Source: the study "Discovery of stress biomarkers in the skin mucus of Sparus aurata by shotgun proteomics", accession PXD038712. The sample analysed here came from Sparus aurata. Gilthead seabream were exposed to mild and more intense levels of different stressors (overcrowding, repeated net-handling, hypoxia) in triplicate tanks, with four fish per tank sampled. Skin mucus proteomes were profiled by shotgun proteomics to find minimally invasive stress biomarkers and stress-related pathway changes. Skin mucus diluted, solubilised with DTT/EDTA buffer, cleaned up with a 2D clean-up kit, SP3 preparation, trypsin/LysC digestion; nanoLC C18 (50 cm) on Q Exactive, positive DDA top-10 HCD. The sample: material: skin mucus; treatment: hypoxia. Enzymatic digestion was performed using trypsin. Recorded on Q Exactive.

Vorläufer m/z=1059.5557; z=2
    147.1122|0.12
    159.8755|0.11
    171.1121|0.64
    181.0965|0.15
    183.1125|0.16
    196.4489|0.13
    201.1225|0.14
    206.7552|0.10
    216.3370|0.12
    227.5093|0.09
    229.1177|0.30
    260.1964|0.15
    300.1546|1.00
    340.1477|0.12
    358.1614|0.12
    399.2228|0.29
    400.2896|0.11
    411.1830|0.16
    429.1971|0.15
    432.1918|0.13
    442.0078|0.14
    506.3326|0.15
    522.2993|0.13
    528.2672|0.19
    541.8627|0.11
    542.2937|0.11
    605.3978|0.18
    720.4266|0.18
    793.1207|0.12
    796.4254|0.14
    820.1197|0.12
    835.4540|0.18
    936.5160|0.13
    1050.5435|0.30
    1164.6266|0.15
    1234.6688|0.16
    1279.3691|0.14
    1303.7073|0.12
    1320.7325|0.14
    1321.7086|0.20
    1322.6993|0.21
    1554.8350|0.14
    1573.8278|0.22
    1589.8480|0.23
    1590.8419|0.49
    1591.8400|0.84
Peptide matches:
- AVEVEPTASALNTN[Deamidated]DVFVLK	98%
Mods: deamidation on N14
Calculated mass: 2117.0892 Da
Mass error: +3.6 ppm
Intensity explained: 61%
Cleavages seen: 13 of 19
What each peak is:
    147.1122|0.12 = y1
    159.8755|0.11 = ?
    171.1121|0.64 = b2
    181.0965|0.15 = ?
    183.1125|0.16 = ?
    196.4489|0.13 = ?
    201.1225|0.14 = int. VE-28
    206.7552|0.10 = ?
    216.3370|0.12 = ?
    227.5093|0.09 = ?
    229.1177|0.30 = int. VE
    260.1964|0.15 = y2
    300.1546|1.00 = b3
    340.1477|0.12 = int. EVE-18
    358.1614|0.12 = int. EVE
    399.2228|0.29 = b4
    400.2896|0.11 = ?
    411.1830|0.16 = ?
    429.1971|0.15 = ?
    432.1918|0.13 = ?
    442.0078|0.14 = ?
    506.3326|0.15 = y4
    522.2993|0.13 = ?
    528.2672|0.19 = b5
    541.8627|0.11 = ?
    542.2937|0.11 = ?
    605.3978|0.18 = y5
    720.4266|0.18 = y6
    793.1207|0.12 = ?
    796.4254|0.14 = ?
    820.1197|0.12 = ?
    835.4540|0.18 = y7
    936.5160|0.13 = ?
    1050.5435|0.30 = y9
    1164.6266|0.15 = ?
    1234.6688|0.16 = y11
    1279.3691|0.14 = ?
    1303.7073|0.12 = ?
    1320.7325|0.14 = ?
    1321.7086|0.20 = y12
    1322.6993|0.21 = ?
    1554.8350|0.14 = ?
    1573.8278|0.22 = ?
    1589.8480|0.23 = ?
    1590.8419|0.49 = y15
    1591.8400|0.84 = y15+i